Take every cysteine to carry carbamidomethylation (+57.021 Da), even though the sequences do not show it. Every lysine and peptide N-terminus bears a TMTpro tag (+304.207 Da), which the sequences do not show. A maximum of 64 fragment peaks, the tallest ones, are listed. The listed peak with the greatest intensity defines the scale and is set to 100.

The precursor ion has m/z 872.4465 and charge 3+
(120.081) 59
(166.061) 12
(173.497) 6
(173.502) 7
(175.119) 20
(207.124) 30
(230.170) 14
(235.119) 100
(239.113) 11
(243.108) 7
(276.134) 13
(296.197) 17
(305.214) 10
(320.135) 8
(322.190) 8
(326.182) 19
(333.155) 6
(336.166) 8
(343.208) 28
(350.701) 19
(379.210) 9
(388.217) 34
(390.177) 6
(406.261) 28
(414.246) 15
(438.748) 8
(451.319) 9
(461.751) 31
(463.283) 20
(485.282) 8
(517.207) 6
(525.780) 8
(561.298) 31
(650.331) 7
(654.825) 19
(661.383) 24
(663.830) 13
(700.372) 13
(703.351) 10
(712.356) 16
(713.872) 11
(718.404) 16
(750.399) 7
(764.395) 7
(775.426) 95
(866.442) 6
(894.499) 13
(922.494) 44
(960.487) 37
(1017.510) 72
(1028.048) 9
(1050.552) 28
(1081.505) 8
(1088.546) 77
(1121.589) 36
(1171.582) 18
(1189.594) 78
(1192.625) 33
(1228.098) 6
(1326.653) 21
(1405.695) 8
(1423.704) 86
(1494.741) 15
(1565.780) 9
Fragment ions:
175.119 → y1 +R
343.208 → y3 +PA
414.246 → y4 +A
485.282 → y5 +A
700.372 → y7 +SQ
960.487 → y9 +PY
1017.510 → y10 +G
1088.546 → y11 +A
1189.594 → y12 +T
1326.653 → y13 +H
663.830 → y13²⁺
1423.704 → y14 +P
712.356 → y14²⁺
1494.741 → y15 +A
1565.780 → y16 +A
406.261 → b1 +T
463.283 → b2 +G
661.383 → b4 +PT
718.404 → b5 +G
775.426 → b6 +G
922.494 → b7 +F
1050.552 → b8 +Q
1121.589 → b9 +A
1192.625 → b10 +A
713.872 → b12²⁺ +PH
764.395 → b13²⁺ +T
326.182 → y3-NH3
1171.582 → y12-H2O
654.825 → y13-H2O²⁺
1405.695 → y14-H2O
703.351 → y14-H2O²⁺
894.499 → a7
866.442 → precursor-H2O³⁺
207.124 → internal-PH-CO
235.119 → internal-PH
239.113 → internal-HT
276.134 → internal-FQ
333.155 → internal-GFQ
336.166 → internal-PHT
390.177 → internal-GGFQ
120.081 → F immonium
305.214 → tag ion
Potential peptides:
#1 TGPTGGFQAAPHTAGPYSQAAPAR	very strong
Calculated mass: 2614.3213 Da; Bonds covered: 19 of 23; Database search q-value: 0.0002; Protein match: Rabphilin-3A (Rph3a, P47709); Observed mass: 2614.318 Da

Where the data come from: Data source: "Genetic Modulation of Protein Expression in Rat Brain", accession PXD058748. Species: Rattus norvegicus. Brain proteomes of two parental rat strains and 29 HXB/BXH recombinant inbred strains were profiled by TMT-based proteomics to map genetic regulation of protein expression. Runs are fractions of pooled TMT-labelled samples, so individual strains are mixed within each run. Sample details: material: whole brain. The digestion used trypsin. Spectra from Orbitrap Fusion, fragmentation method HCD.